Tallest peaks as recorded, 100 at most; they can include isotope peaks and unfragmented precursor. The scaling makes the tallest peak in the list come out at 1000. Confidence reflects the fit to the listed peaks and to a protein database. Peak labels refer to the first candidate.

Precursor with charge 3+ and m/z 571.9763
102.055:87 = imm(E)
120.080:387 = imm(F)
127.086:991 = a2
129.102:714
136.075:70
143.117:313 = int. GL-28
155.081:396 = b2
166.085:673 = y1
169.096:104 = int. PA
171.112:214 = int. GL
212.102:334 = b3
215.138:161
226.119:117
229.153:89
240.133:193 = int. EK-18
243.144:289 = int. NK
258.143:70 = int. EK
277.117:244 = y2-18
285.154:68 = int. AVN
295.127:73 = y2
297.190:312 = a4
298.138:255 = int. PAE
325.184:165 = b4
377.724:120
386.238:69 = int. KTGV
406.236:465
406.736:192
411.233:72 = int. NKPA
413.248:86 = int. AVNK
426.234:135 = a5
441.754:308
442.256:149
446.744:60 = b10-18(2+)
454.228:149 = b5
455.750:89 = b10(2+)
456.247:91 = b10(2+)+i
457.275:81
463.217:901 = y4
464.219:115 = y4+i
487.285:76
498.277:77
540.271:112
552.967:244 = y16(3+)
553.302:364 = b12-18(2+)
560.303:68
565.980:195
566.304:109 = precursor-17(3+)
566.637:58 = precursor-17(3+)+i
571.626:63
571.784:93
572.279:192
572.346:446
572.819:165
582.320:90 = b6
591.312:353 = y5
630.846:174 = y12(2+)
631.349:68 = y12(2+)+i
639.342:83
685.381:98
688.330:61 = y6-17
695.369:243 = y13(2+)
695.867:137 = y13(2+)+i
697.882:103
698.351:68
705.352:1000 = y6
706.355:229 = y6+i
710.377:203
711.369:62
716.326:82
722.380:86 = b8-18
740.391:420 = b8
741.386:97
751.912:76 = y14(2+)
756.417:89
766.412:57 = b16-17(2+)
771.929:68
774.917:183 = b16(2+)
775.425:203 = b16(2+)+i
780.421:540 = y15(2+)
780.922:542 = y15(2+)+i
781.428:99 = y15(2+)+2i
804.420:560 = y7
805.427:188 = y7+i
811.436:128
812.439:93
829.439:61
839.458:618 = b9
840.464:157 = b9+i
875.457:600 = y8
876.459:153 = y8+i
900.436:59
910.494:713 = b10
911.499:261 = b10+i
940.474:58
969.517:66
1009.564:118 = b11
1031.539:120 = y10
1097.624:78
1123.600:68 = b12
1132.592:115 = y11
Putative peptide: GPGLEKTGVAVNKPAEF
Match probability: 0.99
Formula: C77H124N20O24; Monoisotopic mass: 1712.9097 Da; Precursor mass error: -1.6 ppm; Explained intensity: 75%; Neutral mass: 1712.907 Da; Residues whose order the peaks leave open: P14-A15

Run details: The sample was prepared from Homo sapiens. Fragmentation mode: HCD.